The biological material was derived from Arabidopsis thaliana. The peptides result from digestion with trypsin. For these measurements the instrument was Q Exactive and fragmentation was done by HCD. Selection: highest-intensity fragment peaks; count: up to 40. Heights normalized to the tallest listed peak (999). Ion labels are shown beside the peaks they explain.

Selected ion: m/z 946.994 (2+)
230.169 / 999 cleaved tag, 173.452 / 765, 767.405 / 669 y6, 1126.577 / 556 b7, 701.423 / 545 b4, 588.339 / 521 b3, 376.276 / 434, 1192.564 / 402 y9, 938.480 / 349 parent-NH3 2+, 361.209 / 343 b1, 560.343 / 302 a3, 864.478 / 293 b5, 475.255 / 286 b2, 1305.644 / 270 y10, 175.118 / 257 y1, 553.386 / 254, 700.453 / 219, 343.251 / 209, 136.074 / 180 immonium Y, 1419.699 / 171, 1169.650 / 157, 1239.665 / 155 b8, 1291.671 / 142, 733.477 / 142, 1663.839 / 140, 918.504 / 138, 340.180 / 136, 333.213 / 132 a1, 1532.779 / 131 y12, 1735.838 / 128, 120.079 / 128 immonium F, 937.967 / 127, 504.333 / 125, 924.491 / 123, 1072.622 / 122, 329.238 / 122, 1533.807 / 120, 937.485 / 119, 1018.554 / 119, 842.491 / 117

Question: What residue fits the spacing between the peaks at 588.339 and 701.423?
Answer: The gap comes to 113.084. The residue that fits is leucine or isoleucine (L/I), residue mass 113.084.

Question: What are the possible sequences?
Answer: [+229.1629]-MNLIYFDLYQSTR
Chance of being right: 0.99
Also possible: none in contention

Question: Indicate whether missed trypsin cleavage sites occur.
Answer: No, none.